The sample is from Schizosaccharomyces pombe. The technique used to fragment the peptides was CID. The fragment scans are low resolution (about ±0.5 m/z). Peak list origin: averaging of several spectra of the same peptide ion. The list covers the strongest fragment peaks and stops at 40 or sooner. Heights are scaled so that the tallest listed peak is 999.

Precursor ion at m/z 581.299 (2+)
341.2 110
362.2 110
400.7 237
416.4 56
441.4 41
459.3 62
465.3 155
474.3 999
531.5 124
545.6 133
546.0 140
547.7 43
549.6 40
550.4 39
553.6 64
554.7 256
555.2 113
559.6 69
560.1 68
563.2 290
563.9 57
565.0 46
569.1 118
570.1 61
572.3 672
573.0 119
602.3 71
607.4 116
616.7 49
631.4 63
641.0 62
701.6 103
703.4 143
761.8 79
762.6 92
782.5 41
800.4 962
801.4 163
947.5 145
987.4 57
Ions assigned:
362.2  b3
400.7  y7++
416.4  y3
459.3  b4
465.3  y8-H2O++
474.3  y8++
572.3  parent-H2O++
602.3  y5
631.4  b6
703.4  y6
782.5  y7-H2O
800.4  y7
801.4  y7 isotope
947.5  y8
987.4  b9
Assignment: VDFPTADQIR
Estimated probability: 99%
Lower-ranked matches: none
Mods: none; Chemical formula: C51H80N14O17; Cleavages seen: 7 of 9; Source protein: Uncharacterized RNA-binding protein C644.16 (SPAC644.16, Q9P6P7); Protein positions: 78-87